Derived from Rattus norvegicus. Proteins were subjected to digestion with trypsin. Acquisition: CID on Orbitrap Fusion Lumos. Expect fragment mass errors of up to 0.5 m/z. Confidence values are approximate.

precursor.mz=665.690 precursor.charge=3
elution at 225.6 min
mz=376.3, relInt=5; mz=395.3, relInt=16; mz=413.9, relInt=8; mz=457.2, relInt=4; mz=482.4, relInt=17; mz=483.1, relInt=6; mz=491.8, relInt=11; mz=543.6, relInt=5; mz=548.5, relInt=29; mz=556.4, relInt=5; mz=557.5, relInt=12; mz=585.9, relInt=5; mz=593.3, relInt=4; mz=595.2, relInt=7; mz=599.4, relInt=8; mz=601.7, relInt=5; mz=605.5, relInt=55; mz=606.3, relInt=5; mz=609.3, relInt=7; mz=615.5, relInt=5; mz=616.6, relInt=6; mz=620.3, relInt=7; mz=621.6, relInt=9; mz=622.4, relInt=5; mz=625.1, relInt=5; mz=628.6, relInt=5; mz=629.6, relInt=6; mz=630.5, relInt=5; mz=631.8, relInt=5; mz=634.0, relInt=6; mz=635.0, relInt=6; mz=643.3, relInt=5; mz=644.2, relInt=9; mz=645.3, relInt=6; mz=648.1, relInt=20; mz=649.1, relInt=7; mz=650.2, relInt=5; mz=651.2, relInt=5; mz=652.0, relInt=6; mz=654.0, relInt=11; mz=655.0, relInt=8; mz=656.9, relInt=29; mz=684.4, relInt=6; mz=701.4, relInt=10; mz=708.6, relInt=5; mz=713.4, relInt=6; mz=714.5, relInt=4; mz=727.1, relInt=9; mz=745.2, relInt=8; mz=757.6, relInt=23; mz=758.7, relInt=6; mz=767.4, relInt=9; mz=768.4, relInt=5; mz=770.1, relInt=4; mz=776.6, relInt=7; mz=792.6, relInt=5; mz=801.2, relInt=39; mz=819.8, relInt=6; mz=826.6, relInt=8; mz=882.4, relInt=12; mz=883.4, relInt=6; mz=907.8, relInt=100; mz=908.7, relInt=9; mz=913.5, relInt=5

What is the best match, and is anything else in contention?
(tmt)-LAVEALSSLDGDLSGRY, 99%

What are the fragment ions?
395.3 (y3), 413.9 (b6^2+), 482.4 (y4), 548.5 (b9-H2O^2+), 557.5 (b9^2+), 713.4 (b5), 757.6 (b13^2+), 767.4 (y7), 768.4 (y7 iso1), 801.2 (b14^2+), 826.6 (b6), 882.4 (y8), 883.4 (y8 iso1), 907.8 (b16^2+), 913.5 (b7)

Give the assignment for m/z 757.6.
For m/z 757.6, the assignment is b13^2+: the first 13 residues (LAVEALSSLDGDL), charge 2+.

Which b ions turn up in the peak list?
b5, b6, b7, b9, b13, b14 and b16.